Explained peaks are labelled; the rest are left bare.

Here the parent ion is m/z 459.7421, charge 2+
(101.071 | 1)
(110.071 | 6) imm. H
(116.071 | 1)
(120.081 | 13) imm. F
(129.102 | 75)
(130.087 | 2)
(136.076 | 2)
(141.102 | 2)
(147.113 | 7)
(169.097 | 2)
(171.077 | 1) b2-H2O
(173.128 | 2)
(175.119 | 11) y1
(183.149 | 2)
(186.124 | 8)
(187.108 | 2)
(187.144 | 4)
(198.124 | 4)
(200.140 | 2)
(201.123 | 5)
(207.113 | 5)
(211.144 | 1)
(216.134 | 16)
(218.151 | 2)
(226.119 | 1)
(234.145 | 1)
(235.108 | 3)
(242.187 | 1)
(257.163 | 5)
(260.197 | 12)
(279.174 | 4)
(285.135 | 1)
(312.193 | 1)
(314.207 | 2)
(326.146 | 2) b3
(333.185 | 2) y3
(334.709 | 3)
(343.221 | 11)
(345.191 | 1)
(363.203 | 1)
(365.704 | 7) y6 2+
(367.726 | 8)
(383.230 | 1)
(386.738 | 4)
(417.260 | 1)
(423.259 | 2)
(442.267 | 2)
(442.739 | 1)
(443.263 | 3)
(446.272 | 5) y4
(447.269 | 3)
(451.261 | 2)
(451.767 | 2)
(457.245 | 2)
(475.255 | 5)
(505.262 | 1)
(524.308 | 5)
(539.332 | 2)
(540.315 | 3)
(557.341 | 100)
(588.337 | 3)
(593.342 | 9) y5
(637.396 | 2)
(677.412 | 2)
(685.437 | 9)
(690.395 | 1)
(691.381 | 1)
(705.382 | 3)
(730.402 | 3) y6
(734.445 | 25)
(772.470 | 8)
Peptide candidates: {"STHFLGTR": "high"}
Modified residues: none
Elemental formula: C40H63N13O12
Precursor mass error: -2.5 ppm
Matched intensity: 13%
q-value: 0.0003
Source protein: Phospholipid/glycerol acyltransferase (Celly_1601, F0RA81)
Position in protein: 54-61
Species: Cellulophaga lytica
Precursor neutral mass: 917.470 Da
Residues whose order the peaks leave open: S1-T2, G6-T7

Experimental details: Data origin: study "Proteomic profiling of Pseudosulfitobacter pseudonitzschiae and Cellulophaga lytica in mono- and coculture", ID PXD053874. Species in the dataset: Cellulophaga lytica and Pseudosulfitobacter pseudonitzschiae. Experimental condition: material: cells from agar colonies; medium: RMAR agar (1.2% agar). The protein sample was treated with trypsin for digestion. Fragmentation was carried out by HCD, with Orbitrap Exploris 480 as the instrument.